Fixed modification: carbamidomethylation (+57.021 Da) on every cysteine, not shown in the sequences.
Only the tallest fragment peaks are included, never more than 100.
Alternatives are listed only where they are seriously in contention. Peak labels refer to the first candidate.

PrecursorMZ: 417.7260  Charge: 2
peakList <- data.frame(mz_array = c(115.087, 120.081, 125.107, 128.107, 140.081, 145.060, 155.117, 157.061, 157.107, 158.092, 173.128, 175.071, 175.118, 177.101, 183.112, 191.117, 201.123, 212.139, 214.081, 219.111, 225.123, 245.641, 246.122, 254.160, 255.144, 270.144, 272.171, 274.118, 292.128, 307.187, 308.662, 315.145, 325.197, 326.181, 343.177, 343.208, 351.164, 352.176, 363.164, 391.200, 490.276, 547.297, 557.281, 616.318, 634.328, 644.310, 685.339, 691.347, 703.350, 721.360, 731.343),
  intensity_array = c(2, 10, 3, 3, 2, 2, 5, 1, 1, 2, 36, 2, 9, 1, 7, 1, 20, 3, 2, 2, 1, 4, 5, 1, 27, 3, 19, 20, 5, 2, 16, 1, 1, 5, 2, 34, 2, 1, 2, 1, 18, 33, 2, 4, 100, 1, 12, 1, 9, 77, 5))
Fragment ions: y1 175.118, y2 272.171, y3 343.208, y4 490.276, y4^2+ 245.641, y5 547.297, y6 634.328, y7 721.360, b2 201.123, y1-H2O 157.107, y1-NH3 158.092, y2-H2O 254.160, y2-NH3 255.144, y3-H2O 325.197, y3-NH3 326.181, y6-H2O 616.318, y6-H2O^2+ 308.662, y7-H2O 703.350, y7-H2O^2+ 352.176, b2-H2O 183.112, b3-H2O 270.144, a2 173.128, internal SG 145.060, internal SS-H2O 157.061, internal SS 175.071, internal FA-CO 191.117, internal FA 219.111, internal SGF-H2O 274.118, internal SGF 292.128, internal SGFA 363.164, Imm-F 120.081
Suggested sequence: ISSGFAPR - 99%
Precursor mass error: -2.5 ppm
Share of listed intensity explained: 89%
Cleavages seen: 7 of 7
Measured neutral mass: 833.437 Da

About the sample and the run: Sample organism: Homo sapiens. Fragmentation = HCD.